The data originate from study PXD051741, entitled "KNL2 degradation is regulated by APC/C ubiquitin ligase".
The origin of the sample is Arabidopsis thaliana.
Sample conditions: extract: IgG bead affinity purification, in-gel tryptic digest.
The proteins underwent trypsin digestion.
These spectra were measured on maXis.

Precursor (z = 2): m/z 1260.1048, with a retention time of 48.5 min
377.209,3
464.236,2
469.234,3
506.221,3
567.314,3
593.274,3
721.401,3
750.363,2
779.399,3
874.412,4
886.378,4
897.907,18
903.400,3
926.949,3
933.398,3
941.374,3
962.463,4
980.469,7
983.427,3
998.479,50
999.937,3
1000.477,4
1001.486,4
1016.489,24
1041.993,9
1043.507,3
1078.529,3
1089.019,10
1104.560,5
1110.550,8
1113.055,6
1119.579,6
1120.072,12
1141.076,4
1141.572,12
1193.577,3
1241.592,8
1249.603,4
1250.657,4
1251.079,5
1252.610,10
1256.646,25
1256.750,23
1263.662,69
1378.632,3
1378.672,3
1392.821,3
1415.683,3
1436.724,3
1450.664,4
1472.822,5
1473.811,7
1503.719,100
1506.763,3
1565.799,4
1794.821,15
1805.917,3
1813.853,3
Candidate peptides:
#1 NATIAEDSTIPSTNPDSVLESTEK: 90%
Mods: none; Chemical formula: C104H171N27O45; Mass error: +1.1 ppm; Matched intensity: 37%; Cleavages seen: 7 of 23; From protein: NAB domain-containing protein (C24_LOCUS8489, A0A5S9X086); Position in protein: 517-540; Organism: Arabidopsis thaliana
Fragment annotation: 377.209 y3, 464.236 y4, 593.274 y5, 1104.560 y10, 1503.719 y14, 903.400 b9, 1016.489 b10, 1415.683 b14, 1813.853 b18, 886.378 b9-NH3, 998.479 b10-H2O, 1251.079 precursor-H2O++